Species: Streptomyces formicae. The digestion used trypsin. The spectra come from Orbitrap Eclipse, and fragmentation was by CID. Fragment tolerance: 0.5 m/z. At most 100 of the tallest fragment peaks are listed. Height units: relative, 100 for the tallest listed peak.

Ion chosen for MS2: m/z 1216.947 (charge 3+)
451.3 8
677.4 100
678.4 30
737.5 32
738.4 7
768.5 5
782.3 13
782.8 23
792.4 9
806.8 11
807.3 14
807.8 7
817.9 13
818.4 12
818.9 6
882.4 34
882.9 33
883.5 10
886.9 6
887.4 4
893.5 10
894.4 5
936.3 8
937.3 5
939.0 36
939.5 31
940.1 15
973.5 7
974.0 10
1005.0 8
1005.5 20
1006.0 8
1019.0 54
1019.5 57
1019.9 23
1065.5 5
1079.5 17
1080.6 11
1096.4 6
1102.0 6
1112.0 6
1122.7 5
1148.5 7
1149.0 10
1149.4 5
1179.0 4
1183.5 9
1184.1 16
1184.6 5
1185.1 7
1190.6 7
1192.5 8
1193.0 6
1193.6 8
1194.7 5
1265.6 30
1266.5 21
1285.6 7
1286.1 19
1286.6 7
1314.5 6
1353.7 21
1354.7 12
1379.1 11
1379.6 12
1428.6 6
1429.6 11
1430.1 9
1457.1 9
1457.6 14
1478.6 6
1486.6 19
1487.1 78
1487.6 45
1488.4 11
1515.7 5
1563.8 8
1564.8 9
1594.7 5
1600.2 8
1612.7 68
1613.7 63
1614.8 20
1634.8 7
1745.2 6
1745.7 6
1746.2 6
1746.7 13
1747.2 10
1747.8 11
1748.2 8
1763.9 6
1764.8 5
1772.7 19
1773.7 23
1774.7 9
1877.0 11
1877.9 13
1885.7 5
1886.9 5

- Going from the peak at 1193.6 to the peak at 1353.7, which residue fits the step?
  Gap 160.1: cysteine (C) with carbamidomethylation, residue mass 160.0.

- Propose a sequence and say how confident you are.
    (tmtpro)-K(tmtpro)PAC(cam)GAC(cam)PIAELC(cam)PSYGEGETDPEK(tmtpro) (almost certain)

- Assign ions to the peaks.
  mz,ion
451.3,y1
677.4,y3
792.4,y4
893.5,y5
1079.5,y7
1265.6,y9
1428.6,y10
1515.7,y11
1612.7,y12
807.3,y12(2+)
1772.7,y13
886.9,y13(2+)
1149.0,y18(2+)
1457.1,y24(2+)
737.5,b1
1065.5,b4
1122.7,b5
1193.6,b6
1353.7,b7
1563.8,b9
782.3,b9(2+)
1634.8,b10
817.9,b10(2+)
1763.9,b11
882.4,b11(2+)
1877.0,b12
939.0,b12(2+)
1019.5,b13(2+)
1192.5,b16(2+)
1286.1,b18(2+)
1379.1,b20(2+)
1429.6,b21(2+)
1487.1,b22(2+)
1005.5,y6-NH3
1190.6,y8-H2O
1184.1,b16-NH3(2+) or b16-H2O(2+)
678.4,y3 M+1
738.4,b1 M+1
894.4,y5 M+1
1080.6,y7 M+1
1194.7,b6 M+1
1266.5,y9 M+1
1354.7,b7 M+1
1564.8,b9 M+1
1613.7,y12 M+1
1764.8,b11 M+1
1773.7,y13 M+1
1877.9,b12 M+1

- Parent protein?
  Endonuclease III (nth, A0A291QCQ4), residues 323 to 347.